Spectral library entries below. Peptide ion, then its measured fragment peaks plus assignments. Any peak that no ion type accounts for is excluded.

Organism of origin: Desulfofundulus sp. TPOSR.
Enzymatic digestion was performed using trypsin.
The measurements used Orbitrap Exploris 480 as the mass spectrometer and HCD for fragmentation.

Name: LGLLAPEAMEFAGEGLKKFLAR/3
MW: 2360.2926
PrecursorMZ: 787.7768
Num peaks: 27
120.081 4 F immonium
171.113 4 b2
185.130 4 internal LA
227.105 6 internal PE
227.177 5 internal LL
284.198 35 b3
298.142 8 internal APE
355.235 28 internal GLLA
369.287 6 a4
397.282 5 b4
440.327 12 a5
468.320 5 b5
558.227 6 internal PEAME
634.405 4 y5
668.894 6 y12²⁺
762.507 4 y6
834.457 11 y15²⁺
834.965 13 y15²⁺ iso1
898.978 9 y16²⁺
932.598 6 y8
938.499 4 y17-H2O²⁺
947.504 100 y17²⁺
983.021 32 y18²⁺
1039.560 9 y19²⁺
1118.676 11 y10
1189.710 8 y11
1336.766 8 y12
ID confidence: 0.99

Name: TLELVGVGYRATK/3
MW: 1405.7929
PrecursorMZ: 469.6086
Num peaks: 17
102.055 11 E immonium
129.103 26 y1-H2O
187.145 100 a2
197.129 17 b2-H2O
215.140 51 b2
225.124 7 internal LE-H2O
243.135 27 internal LE
344.183 6 b3
426.244 20 y8²⁺
475.776 25 y9²⁺
532.318 10 y10²⁺
587.837 12 y11-H2O²⁺
596.842 21 y11²⁺
695.387 45 y6
794.455 10 y7
851.476 60 y8
950.549 21 y9
ID confidence: 0.99

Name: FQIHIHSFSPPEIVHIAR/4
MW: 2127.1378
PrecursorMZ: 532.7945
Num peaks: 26
110.072 28 H immonium
120.081 100 F immonium
175.120 11 y1
223.157 6 internal IH-CO
246.156 8 y2
248.654 18 y4²⁺
251.151 16 internal IH
259.109 8 b2-NH3
276.135 25 b2
298.189 7 y5²⁺
324.157 12 internal PPE
359.243 14 y3
364.236 6 internal IHI
467.781 21 y8²⁺
496.300 38 y4
516.306 61 y9²⁺
540.277 6 b9-H2O²⁺
559.821 7 y10²⁺
595.370 25 y5
618.346 13 y16³⁺
710.857 8 b12²⁺
711.359 8 b12²⁺ iso1
837.500 10 y7
934.552 33 y8
1031.602 11 y9
1097.553 7 b9
ID confidence: 0.99

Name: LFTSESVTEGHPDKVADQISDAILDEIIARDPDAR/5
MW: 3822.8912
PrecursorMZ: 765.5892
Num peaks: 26
120.081 65 F immonium
189.088 11 internal TS
233.166 100 a2
246.157 79 y2
261.161 42 b2
458.237 44 y4
578.312 12 y10²⁺
635.827 10 y11²⁺
692.367 20 y12²⁺
748.911 14 y13²⁺
762.187 9 precursor-NH3⁵⁺
762.388 9 precursor-NH3⁵⁺ iso1
784.431 16 y14²⁺
841.938 23 y15²⁺
879.465 13 y24³⁺
879.792 23 y24³⁺ iso1
885.460 78 y16²⁺
941.998 20 y17²⁺
1006.027 11 y18²⁺
1006.530 15 y18²⁺ iso1
1020.855 14 y28³⁺
1021.185 30 y28³⁺ iso1
1063.551 11 y19²⁺
1082.887 11 y30³⁺
1083.219 24 y30³⁺ iso1
1099.071 10 y20²⁺
ID confidence: 0.99